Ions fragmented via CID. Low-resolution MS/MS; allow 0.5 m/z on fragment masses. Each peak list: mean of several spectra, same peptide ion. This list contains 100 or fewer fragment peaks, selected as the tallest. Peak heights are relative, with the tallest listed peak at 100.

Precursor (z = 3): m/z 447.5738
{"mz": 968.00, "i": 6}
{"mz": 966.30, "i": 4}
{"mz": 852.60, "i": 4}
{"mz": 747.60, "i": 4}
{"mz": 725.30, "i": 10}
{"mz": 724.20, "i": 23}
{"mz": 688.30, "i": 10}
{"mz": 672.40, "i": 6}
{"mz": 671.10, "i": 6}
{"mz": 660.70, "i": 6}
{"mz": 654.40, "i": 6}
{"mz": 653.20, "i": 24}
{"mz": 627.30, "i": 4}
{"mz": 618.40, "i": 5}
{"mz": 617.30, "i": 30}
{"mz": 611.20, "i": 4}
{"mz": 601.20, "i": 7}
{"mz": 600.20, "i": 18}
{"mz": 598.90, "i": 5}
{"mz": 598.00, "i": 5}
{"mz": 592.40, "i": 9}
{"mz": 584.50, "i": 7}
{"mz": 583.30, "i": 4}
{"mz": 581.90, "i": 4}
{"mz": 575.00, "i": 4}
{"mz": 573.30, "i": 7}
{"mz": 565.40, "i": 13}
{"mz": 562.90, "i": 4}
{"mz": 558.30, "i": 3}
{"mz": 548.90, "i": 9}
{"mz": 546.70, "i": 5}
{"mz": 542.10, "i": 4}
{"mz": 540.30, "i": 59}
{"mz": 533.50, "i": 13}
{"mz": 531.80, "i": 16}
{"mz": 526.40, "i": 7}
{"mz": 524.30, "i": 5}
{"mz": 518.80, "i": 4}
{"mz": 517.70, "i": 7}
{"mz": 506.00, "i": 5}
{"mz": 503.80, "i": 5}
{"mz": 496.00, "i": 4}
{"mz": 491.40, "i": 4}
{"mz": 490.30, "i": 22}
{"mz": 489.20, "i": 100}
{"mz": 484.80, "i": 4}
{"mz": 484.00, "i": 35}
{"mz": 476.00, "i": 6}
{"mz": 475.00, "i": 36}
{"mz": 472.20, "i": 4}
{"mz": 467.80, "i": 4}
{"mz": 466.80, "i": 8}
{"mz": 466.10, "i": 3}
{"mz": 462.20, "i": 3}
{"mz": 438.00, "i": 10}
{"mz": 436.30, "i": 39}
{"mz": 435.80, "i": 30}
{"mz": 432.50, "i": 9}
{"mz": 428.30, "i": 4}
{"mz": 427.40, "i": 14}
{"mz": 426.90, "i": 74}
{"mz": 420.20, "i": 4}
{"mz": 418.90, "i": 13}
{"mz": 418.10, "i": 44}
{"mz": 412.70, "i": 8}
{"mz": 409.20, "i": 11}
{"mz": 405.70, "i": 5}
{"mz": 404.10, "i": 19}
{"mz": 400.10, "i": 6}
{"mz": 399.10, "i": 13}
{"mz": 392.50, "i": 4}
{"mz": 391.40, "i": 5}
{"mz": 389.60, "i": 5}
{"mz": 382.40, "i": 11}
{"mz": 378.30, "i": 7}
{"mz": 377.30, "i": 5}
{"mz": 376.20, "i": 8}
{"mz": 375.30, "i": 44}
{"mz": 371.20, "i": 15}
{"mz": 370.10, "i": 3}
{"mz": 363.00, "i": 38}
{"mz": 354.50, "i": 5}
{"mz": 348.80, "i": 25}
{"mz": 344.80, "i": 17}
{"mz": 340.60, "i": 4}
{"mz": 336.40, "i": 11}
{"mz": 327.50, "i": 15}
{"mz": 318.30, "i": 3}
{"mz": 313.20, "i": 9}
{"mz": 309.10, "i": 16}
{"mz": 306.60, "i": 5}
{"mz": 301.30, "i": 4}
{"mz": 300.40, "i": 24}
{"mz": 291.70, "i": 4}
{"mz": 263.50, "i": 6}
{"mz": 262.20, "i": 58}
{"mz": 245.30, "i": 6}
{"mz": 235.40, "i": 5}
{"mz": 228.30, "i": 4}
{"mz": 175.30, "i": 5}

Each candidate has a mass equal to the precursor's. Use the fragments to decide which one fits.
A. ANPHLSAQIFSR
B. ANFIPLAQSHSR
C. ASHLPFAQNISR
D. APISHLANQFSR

It is C, ASHLPFAQNISR. Match counts for b and y ions: 7 for A, 5 for B, 22 for C and 7 for D.

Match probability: 0.99
Matched peaks:
ion	m/z
y2	262.20
y5++	309.10
b6++	327.50
y6++	344.80
b7++	363.00
y3	375.30
y3 iso1	376.20
b4	409.20
y7++	418.10
b8++	426.90
b9++	484.00
y4	489.20
y4 iso1	490.30
b10++	540.30
y5-NH3	600.20
y5-NH3 iso1	601.20
y5	617.30
y5 iso1	618.40
b6	653.20
y6	688.30
b7	724.20
b7 iso1	725.30
b9	966.30